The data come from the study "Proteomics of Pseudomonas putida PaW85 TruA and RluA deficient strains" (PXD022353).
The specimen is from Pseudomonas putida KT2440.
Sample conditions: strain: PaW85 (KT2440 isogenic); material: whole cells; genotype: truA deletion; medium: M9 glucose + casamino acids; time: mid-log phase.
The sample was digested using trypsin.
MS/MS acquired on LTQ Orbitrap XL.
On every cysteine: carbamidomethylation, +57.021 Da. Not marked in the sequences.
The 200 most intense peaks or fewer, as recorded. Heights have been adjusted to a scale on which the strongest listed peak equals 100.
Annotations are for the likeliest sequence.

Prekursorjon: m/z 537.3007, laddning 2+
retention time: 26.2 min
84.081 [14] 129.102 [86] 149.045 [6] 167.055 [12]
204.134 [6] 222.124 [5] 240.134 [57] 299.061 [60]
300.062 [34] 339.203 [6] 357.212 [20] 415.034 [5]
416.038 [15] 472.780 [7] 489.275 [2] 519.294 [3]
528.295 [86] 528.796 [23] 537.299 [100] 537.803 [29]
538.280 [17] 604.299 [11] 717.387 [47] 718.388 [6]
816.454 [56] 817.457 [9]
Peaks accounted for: 204.134 y2 +GK, 489.275 y4 +RE, 604.299 y5 +D, 717.387 y6 +I, 816.454 y7 +V, 472.780 y8²⁺ +K, 357.212 b3 +EKV, 129.102 y1-H2O, 240.134 b2-H2O, 339.203 b3-H2O, 528.295 p-H2O²⁺, 537.299 p²⁺, 84.081 immonium K-NH3, 528.796 p-H2O²⁺ M+1, 537.803 p²⁺ M+1, 718.388 y6 M+1, 817.457 y7 M+1
Best hit: EKVIDREGK (99%)
PTMs: none; Precursor error: -0.8 ppm; Intensity explained: 78%; Cleavages seen: 6 of 8; Protein match: DNA-directed RNA polymerase subunit beta' (rpoC, Q88QP1); Location: 704-712; Taxon: Pseudomonas putida